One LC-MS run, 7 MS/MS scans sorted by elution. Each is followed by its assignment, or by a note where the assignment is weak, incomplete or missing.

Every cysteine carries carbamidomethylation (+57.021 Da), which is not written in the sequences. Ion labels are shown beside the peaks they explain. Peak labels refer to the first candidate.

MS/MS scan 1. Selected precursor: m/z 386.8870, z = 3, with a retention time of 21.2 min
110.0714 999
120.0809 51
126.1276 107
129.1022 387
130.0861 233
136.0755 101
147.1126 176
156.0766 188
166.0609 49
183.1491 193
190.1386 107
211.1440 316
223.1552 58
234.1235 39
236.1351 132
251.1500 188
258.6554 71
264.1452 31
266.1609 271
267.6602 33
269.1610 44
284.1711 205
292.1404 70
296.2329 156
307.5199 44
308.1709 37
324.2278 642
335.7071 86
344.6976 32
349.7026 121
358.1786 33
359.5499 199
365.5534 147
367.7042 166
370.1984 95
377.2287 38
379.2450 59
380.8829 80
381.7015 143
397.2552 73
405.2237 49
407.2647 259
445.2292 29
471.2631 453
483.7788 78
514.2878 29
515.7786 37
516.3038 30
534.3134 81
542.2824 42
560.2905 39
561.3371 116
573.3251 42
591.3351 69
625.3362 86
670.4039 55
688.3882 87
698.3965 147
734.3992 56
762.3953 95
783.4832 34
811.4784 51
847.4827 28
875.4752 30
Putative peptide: not identified

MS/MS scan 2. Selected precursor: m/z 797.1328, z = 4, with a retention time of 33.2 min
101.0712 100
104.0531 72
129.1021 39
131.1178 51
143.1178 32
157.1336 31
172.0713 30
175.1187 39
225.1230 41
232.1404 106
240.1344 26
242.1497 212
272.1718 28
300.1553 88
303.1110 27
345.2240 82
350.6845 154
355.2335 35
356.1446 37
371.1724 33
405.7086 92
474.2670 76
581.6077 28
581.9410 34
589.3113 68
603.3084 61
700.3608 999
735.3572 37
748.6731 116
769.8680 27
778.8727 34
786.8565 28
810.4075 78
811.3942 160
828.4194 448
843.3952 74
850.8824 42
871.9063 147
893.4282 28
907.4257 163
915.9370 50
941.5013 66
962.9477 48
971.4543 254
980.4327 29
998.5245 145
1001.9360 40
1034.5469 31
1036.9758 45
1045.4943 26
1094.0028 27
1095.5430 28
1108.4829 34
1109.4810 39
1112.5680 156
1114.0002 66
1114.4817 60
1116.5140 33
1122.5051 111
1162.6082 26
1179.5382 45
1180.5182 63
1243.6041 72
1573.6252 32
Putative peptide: none found

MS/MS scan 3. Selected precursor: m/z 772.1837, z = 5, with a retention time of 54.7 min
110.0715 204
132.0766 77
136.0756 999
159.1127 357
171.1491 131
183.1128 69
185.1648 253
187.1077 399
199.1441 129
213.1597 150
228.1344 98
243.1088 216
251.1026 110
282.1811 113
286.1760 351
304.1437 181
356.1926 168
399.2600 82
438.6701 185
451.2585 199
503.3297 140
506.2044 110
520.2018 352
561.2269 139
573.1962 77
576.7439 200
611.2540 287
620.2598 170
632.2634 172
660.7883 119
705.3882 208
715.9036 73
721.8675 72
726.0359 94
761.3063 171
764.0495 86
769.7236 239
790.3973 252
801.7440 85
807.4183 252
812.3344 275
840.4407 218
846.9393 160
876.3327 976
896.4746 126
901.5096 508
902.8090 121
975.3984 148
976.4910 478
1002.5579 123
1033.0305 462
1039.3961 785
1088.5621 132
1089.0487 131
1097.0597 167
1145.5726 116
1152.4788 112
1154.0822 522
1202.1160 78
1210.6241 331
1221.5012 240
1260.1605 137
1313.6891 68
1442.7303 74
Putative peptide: unidentified

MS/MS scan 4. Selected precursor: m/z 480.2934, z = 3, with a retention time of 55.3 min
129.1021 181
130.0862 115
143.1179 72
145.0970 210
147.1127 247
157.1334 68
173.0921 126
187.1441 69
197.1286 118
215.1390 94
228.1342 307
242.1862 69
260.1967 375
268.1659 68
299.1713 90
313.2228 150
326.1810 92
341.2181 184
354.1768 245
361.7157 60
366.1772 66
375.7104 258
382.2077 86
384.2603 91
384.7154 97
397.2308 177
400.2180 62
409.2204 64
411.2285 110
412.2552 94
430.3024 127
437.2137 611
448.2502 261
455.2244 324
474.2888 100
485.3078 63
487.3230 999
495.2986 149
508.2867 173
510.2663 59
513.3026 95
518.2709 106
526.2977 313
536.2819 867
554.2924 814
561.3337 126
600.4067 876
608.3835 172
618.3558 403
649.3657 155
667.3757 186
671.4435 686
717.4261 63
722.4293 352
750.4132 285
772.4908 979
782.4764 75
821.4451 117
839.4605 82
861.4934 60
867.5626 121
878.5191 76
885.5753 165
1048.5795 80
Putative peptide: unassigned

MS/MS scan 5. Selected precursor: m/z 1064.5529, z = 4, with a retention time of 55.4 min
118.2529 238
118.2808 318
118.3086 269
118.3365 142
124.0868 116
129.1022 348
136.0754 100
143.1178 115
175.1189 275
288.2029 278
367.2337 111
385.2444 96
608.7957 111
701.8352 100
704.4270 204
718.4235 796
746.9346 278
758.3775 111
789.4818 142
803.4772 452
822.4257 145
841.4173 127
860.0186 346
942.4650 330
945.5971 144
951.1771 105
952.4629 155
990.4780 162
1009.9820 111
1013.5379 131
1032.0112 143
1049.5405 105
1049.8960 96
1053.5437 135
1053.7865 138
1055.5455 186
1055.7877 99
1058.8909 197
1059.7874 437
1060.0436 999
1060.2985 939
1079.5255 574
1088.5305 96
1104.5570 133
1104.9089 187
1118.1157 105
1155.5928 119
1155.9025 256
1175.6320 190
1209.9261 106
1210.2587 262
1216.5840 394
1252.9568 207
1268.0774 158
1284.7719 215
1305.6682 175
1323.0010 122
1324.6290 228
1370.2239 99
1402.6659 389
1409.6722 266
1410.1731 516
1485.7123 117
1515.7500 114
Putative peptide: unassigned

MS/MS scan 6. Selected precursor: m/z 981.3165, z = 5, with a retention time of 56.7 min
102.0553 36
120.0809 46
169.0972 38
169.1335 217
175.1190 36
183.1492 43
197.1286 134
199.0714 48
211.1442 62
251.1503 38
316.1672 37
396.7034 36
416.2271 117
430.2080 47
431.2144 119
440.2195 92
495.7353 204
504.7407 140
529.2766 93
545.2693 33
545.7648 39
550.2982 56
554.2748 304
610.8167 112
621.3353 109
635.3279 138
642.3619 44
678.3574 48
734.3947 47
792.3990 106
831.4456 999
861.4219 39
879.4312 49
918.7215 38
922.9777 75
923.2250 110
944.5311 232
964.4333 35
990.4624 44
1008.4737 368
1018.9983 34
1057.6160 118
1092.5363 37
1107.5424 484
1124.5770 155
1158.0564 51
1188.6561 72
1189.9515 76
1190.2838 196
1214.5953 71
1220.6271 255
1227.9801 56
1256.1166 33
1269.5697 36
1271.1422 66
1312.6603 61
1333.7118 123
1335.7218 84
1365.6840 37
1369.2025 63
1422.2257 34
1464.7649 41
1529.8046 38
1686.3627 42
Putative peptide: no confident match

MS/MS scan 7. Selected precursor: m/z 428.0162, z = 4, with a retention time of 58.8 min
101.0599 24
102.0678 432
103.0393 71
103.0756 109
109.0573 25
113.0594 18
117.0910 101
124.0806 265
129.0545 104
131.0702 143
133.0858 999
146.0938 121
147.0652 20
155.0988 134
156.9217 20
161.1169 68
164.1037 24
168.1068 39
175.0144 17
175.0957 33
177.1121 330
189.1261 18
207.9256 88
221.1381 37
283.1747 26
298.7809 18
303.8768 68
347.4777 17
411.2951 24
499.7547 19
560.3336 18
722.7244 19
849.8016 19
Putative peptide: unidentified

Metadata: Derived from Homo sapiens. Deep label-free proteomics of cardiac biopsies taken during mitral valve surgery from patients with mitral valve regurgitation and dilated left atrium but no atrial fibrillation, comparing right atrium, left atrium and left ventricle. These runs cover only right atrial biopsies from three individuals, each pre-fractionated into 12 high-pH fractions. Proteolysis was carried out with trypsin. Fragmentation by HCD; spectra measured on Q Exactive.